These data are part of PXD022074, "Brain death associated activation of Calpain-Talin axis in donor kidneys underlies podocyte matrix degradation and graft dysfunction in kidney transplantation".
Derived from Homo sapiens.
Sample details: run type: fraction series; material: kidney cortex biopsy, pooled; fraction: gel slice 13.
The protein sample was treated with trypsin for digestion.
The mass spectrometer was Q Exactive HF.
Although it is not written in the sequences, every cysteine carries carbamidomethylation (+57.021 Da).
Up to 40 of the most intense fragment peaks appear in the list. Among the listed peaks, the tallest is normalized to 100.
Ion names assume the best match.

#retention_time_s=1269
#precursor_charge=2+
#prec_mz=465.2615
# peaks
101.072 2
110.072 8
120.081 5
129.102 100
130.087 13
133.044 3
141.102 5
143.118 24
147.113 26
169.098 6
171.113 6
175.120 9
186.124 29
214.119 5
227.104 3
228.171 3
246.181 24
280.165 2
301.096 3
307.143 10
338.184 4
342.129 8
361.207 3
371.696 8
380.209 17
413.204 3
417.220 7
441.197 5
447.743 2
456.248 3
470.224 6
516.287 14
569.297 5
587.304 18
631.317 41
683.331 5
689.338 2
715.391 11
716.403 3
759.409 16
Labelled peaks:
  175.120 y1 +R
  417.220 y3 +NQ
  516.287 y4 +V
  631.317 y5 +D
  759.409 y6 +K
  380.209 y6(2+)
  171.113 b2 +GL
  371.696 y6-NH3(2+)
  143.118 a2
  101.072 imm. Q
Putative peptide: GLKDVNQR
Conf.: highly likely, 95%
Chemical formula: C38H68N14O13; Precursor mass error: -0.6 ppm; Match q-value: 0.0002; Source protein: Coiled-coil domain-containing protein 85C (CCDC85C, A6NKD9); Location: 69-76; Species: Homo sapiens; Neutral mass: 928.508 Da